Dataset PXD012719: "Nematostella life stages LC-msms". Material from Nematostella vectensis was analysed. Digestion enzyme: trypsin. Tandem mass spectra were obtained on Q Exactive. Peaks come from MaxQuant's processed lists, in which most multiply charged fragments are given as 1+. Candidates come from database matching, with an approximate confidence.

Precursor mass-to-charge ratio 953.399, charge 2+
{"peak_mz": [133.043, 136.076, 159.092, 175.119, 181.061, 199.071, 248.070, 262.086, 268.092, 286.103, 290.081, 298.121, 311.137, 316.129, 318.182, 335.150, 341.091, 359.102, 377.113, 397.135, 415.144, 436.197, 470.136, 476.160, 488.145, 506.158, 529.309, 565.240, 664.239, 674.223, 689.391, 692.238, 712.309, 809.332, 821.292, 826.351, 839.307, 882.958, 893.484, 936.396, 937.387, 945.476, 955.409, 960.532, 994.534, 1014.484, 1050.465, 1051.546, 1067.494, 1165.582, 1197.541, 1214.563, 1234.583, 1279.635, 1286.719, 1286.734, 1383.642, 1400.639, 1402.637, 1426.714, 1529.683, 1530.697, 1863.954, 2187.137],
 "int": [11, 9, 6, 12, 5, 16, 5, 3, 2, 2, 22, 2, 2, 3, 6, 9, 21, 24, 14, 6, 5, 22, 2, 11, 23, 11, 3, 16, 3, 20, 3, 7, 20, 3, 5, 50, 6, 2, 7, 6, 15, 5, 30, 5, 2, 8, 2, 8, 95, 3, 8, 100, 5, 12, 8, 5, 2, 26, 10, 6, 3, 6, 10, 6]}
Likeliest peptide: ESC[+57.0215]EWFLQNFETC[+57.0215]R
Est. probability: 0.99
Lower-ranked matches: none close
Modifications: carbamidomethylation on C3 and carbamidomethylation on C13
Formula: C82H116N22O27S2
Theoretical neutral mass: 1904.7822 Da
Explained intensity: 74%
Backbone bonds with an ion: 10 of 13
Precursor neutral mass: 1904.783 Da
Fragment ions:
* 133.043 = imm(C(cam))
* 159.092 = imm(W)
* 175.119 = y1
* 199.071 = b2-H2O
* 248.070 = internal-SC[+57.0215]
* 262.086 = internal-TC[+57.0215]
* 290.081 = internal-C[+57.0215]E
* 298.121 = internal-EW-H2O
* 316.129 = internal-EW
* 335.150 = y2
* 359.102 = b3-H2O
* 377.113 = b3
* 436.197 = y3
* 476.160 = internal-C[+57.0215]EW
* 488.145 = b4-H2O
* 506.158 = b4
* 565.240 = y4
* 664.239 = a5
* 674.223 = b5-H2O
* 692.238 = b5
* 712.309 = y5
* 809.332 = y6-NH3
* 821.292 = b6-H2O
* 826.351 = y6
* 839.307 = b6
* 936.396 = y7-H2O
* 937.387 = y7-NH3
* 1050.465 = y8-NH3
* 1067.494 = y8
* 1197.541 = y9-NH3
* 1214.563 = y9
* 1400.639 = y10
* 1529.683 = y11